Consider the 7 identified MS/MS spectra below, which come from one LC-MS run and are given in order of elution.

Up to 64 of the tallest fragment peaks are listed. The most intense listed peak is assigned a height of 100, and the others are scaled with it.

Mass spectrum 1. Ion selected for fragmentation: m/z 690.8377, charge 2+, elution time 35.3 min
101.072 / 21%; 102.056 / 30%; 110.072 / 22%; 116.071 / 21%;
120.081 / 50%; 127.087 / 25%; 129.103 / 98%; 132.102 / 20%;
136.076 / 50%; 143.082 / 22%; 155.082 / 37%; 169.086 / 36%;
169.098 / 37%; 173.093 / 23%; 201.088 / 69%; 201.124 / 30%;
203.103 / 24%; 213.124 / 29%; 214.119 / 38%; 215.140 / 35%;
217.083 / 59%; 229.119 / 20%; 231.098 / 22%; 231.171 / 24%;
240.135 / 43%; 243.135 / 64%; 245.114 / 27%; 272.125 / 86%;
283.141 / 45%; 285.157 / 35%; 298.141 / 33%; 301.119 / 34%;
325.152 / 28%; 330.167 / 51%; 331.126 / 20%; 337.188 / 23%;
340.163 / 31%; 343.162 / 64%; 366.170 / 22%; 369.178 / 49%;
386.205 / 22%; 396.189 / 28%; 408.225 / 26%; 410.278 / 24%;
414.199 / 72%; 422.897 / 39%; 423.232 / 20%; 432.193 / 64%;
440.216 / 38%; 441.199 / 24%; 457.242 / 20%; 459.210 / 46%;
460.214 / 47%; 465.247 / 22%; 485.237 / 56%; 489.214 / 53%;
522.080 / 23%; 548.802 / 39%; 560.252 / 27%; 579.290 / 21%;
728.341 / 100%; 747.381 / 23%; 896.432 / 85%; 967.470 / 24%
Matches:
- AEAAAAPAPAAGPGQM (secure)
Modifications: none; Precursor error: +7.6 ppm; Explained intensity: 47%
Fragment assignments: [(432.193, "y4"), (489.214, "y5"), (560.252, "y6"), (728.341, "y8"), (896.432, "y10"), (967.470, "y11"), (201.088, "b2"), (272.125, "b3"), (343.162, "b4"), (414.199, "b5"), (485.237, "b6"), (325.152, "b4-H2O"), (396.189, "b5-H2O"), (173.093, "a2"), (386.205, "a5"), (457.242, "a6"), (214.119, "int(AAA)"), (240.135, "int(AAP)"), (283.141, "int(PGQ)"), (285.157, "int(AAAA)"), (337.188, "int(APAP)"), (340.163, "int(GPGQ)"), (408.225, "int(PAPAA)"), (465.247, "int(PAPAAG)"), (101.072, "immonium Q"), (102.056, "immonium E")]

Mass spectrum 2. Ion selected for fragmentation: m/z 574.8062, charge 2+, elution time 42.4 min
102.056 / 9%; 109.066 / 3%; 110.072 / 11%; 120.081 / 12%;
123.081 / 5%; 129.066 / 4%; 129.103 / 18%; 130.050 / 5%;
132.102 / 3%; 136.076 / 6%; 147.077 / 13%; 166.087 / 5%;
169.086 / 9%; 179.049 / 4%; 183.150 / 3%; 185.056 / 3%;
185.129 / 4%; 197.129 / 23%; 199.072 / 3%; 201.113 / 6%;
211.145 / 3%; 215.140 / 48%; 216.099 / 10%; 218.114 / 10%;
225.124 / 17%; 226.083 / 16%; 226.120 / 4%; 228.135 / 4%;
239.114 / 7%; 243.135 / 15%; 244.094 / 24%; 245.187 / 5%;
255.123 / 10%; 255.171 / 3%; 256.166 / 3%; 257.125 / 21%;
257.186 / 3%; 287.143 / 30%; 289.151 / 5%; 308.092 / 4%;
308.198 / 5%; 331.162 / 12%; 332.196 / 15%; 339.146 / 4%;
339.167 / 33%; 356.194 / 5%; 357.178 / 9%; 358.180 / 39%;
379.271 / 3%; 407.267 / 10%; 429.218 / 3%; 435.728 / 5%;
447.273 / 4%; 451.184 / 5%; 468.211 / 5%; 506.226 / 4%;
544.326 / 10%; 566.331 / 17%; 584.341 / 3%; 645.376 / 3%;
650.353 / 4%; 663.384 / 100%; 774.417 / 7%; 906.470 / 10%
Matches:
- ELNEPPLVHT (secure)
Modifications: none; Precursor error: +9.1 ppm; Explained intensity: 59%
Fragment assignments: [(257.125, "y2"), (356.194, "y3"), (566.331, "y5"), (663.384, "y6"), (332.196, "y6++"), (906.470, "y8"), (243.135, "b2"), (357.178, "b3"), (239.114, "y2-H2O"), (645.376, "y6-H2O"), (774.417, "y7-H2O"), (225.124, "b2-H2O"), (339.167, "b3-H2O"), (468.211, "b4-H2O"), (102.056, "a1"), (215.140, "a2"), (183.150, "int(PL-CO)"), (211.145, "int(PL)"), (216.099, "int(NE-CO)"), (226.083, "int(NE-H2O)"), (228.135, "int(LN)"), (244.094, "int(NE)"), (308.198, "int(PPL)"), (407.267, "int(PPLV)"), (447.273, "int(PLVH)"), (544.326, "int(PPLVH)"), (110.072, "immonium H")]

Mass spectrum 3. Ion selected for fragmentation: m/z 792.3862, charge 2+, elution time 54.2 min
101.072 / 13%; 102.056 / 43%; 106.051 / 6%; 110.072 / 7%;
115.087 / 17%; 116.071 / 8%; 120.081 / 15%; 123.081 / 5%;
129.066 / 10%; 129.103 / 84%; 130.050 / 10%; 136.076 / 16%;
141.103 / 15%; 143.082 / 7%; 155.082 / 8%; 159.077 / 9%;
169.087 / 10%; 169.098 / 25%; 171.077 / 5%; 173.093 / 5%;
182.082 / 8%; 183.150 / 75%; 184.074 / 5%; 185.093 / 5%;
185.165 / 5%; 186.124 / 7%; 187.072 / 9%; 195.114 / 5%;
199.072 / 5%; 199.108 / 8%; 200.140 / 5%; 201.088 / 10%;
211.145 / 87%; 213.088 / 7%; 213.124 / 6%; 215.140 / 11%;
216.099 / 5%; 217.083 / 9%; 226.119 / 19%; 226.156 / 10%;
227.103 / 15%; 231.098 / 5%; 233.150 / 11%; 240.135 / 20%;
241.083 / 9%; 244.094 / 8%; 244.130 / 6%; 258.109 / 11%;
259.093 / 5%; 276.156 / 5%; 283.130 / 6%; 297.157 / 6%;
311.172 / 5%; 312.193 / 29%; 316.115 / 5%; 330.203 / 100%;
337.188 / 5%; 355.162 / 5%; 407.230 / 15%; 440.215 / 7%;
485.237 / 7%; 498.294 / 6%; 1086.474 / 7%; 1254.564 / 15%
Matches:
- AGENLGGSAVDDPAPLT (probable)
Modifications: none; Precursor error: +6.5 ppm; Explained intensity: 29%
Fragment assignments: [(233.150, "y2"), (330.203, "y3"), (498.294, "y5"), (129.066, "b2"), (258.109, "b3"), (485.237, "b5"), (1086.474, "b12"), (1254.564, "b14"), (102.056, "y1-H2O"), (215.140, "y2-H2O"), (312.193, "y3-H2O"), (101.072, "a2"), (216.099, "int(GSA)")]

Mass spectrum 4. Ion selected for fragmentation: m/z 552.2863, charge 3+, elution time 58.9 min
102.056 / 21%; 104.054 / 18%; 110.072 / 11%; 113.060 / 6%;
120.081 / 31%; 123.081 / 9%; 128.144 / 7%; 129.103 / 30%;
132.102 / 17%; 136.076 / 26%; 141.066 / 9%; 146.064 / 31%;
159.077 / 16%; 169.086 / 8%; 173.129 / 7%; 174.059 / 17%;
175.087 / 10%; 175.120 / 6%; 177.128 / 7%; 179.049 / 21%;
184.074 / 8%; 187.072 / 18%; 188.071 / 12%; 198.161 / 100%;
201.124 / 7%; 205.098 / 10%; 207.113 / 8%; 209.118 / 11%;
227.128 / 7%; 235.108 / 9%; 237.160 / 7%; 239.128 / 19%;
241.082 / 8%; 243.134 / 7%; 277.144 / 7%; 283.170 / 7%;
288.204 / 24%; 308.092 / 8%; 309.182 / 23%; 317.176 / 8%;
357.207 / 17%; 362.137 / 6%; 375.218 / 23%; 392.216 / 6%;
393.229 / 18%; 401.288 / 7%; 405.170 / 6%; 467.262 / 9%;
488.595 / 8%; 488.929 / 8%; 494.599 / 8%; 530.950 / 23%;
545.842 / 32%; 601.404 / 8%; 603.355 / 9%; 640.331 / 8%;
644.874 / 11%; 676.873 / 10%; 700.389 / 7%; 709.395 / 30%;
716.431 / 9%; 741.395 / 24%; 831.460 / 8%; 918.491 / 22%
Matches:
- (+42.01)-MEM(+15.99)DKRIYLELR (secure)
Modifications: acetylation on the N-terminus and oxidation on M3; Precursor error: +9.2 ppm; Explained intensity: 31%
Fragment assignments: [(175.120, "y1"), (288.204, "y2"), (545.842, "y8++"), (603.355, "y9++"), (676.873, "y10++"), (741.395, "y11++"), (494.599, "y11+++"), (174.059, "b1"), (644.874, "y10-CH4SO++"), (709.395, "y11-CH4SO++"), (146.064, "a1"), (530.950, "prec-CH4SO+++"), (102.056, "immonium E"), (104.054, "immonium M"), (136.076, "immonium Y")]

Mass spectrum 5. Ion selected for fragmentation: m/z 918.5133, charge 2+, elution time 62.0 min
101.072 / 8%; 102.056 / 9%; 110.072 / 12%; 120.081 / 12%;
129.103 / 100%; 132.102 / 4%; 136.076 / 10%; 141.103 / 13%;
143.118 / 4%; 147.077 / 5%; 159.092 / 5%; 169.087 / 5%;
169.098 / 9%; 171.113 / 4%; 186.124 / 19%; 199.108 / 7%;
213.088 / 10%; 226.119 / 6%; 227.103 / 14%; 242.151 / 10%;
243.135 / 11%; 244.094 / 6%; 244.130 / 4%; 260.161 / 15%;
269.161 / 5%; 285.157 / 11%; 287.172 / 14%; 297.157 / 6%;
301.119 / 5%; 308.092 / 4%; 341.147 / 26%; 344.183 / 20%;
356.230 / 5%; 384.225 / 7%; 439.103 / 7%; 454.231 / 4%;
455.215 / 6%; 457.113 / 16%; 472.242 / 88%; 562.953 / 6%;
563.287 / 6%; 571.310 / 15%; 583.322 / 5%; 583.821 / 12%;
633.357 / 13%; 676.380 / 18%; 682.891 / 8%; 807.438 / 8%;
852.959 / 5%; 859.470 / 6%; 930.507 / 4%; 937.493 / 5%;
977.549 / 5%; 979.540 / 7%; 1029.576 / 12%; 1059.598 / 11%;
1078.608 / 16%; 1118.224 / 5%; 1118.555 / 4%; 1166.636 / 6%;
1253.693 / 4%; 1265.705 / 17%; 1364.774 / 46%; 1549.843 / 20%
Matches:
- TGKPAQYIAVHVVPDQL (secure)
Modifications: none; Precursor error: +9.8 ppm; Explained intensity: 61%
Fragment assignments: [(132.102, "y1"), (260.161, "y2"), (472.242, "y4"), (571.310, "y5"), (807.438, "y7"), (977.549, "y9"), (1253.693, "y11"), (1549.843, "y14"), (287.172, "b3"), (384.225, "b4"), (583.322, "b6"), (859.470, "b8"), (930.507, "b9"), (1029.576, "b10"), (1166.636, "b11"), (583.821, "b11++"), (1265.705, "b12"), (633.357, "b12++"), (1364.774, "b13"), (682.891, "b13++"), (852.959, "b16++"), (242.151, "y2-H2O"), (243.135, "y2-NH3"), (454.231, "y4-H2O"), (455.215, "y4-NH3"), (269.161, "b3-H2O"), (356.230, "a4"), (141.103, "int(PA-CO)"), (143.118, "int(AV-CO)"), (169.098, "int(PA)"), (171.113, "int(AV)"), (186.124, "int(GK)"), (213.088, "int(PD)"), (244.094, "int(DQ)"), (297.157, "int(PAQ)"), (341.147, "int(PDQ)"), (101.072, "immonium Q"), (110.072, "immonium H"), (136.076, "immonium Y")]

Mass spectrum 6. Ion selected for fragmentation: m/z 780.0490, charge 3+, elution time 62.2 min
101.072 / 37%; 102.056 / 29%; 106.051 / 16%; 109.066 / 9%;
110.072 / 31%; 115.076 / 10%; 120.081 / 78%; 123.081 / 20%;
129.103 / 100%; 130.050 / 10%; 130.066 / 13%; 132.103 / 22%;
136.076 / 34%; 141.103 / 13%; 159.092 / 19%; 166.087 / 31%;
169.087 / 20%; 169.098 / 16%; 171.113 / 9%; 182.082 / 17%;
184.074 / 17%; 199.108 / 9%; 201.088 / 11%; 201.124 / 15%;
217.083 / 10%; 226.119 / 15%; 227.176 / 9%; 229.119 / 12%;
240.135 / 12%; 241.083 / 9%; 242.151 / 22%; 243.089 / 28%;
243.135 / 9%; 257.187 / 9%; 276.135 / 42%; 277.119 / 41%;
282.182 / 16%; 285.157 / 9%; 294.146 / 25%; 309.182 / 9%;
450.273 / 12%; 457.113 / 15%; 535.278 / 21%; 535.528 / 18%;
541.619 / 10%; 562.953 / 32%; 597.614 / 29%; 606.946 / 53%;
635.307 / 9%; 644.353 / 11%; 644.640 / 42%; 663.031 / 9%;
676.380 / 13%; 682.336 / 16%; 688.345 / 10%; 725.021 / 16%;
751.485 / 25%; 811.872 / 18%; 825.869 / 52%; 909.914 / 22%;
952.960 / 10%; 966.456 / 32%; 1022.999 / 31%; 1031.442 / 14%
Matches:
- SDQSERAEQPHTFHPALLQF (probable)
Modifications: none; Precursor error: +4.9 ppm; Explained intensity: 35%
Fragment assignments: [(166.087, "y1"), (294.146, "y2"), (1031.442, "b9"), (825.869, "b14++"), (909.914, "b16++"), (966.456, "b17++"), (1022.999, "b18++"), (276.135, "y2-H2O"), (277.119, "y2-NH3"), (282.182, "int(PAL)"), (101.072, "immonium Q"), (102.056, "immonium E"), (110.072, "immonium H"), (120.081, "immonium F")]

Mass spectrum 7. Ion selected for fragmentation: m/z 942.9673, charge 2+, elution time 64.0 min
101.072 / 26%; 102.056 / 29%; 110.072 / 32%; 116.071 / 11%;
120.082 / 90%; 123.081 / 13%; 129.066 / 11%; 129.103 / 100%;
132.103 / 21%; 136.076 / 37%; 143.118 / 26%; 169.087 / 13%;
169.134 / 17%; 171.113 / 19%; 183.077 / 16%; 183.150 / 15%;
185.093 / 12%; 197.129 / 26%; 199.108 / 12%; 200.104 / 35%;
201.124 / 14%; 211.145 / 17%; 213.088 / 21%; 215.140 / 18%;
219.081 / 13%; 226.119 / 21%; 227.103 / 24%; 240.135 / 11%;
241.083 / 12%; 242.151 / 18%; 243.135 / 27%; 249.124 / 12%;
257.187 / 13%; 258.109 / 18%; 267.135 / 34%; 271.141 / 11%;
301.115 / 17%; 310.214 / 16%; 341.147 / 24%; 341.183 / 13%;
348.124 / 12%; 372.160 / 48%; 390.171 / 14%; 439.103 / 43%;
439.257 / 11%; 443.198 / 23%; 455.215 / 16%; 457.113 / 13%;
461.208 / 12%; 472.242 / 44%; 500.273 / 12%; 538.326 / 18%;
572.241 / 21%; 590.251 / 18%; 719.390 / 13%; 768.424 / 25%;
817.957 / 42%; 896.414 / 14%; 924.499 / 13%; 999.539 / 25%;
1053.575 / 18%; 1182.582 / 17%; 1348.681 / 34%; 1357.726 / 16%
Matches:
- EIM(+15.99)AEIYKNGPVEGAFT (probable)
Modifications: oxidation on M3; Precursor error: +11.9 ppm; Explained intensity: 30%
Fragment assignments: [(267.135, "y2"), (1182.582, "y11"), (243.135, "b2"), (390.171, "b3"), (461.208, "b4"), (590.251, "b5"), (249.124, "y2-H2O"), (372.160, "b3-H2O"), (443.198, "b4-H2O"), (572.241, "b5-H2O"), (102.056, "a1"), (215.140, "a2"), (258.109, "int(EGA)"), (348.124, "int(M(+15.99)AE)"), (120.082, "immonium F"), (136.076, "immonium Y")]

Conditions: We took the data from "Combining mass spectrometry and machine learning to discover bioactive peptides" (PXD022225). Sample from Mus musculus. Sample details: material: brain; strain: C57BL/KS; genotype: Lepr db/+; health: lean control; time: age 15 weeks. The analysis was done without digesting the sample with a protease. The data were collected using HCD fragmentation.